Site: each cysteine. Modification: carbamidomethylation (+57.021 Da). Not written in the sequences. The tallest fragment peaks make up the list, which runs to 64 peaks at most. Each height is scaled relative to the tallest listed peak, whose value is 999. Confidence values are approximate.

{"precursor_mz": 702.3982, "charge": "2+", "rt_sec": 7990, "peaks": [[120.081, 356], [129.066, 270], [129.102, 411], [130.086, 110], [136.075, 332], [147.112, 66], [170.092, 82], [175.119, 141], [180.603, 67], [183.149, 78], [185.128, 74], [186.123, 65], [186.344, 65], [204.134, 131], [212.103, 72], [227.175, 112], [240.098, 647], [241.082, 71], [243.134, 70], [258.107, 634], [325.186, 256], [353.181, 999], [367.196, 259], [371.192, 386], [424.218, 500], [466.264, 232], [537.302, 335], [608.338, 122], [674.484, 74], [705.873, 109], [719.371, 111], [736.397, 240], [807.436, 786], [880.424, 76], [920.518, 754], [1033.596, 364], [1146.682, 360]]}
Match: EQLLLAQALGYGK - 99%
Modifications: none | Formula: C64H106N16O19 | Calculated mass: 1402.7820 Da | Precursor error: -0.1 ppm | Explained intensity: 83% | Protein: YfdX protein (NAMH_1027, B9L9X0) | Location: 217-229
What each peak is: 129.102 (y(1)-H2O), 130.086 (y(1)-NH3), 136.075 (immonium Y), 147.112 (y(1)), 185.128 (internal LA), 186.123 (y(2)-H2O), 204.134 (y(2)), 227.175 (internal LL), 240.098 (b(2)-H2O), 241.082 (b(2)-NH3), 258.107 (b(2)), 353.181 (b(3)-H2O), 367.196 (y(3)), 371.192 (b(3)), 424.218 (y(4)), 466.264 (b(4)-H2O), 537.302 (y(5)), 608.338 (y(6)), 719.371 (y(7)-NH3), 736.397 (y(7)), 807.436 (y(8)), 920.518 (y(9)), 1033.596 (y(10)), 1146.682 (y(11))

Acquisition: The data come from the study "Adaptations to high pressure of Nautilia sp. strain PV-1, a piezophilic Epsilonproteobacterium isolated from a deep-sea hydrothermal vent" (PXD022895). The sample analysed here came from Nautilia sp. PV-1. Sample details: strain: PV-1; material: cells; genome: NZ_CP026530. The peptides come from proteins digested with trypsin. Spectra from Q Exactive HF.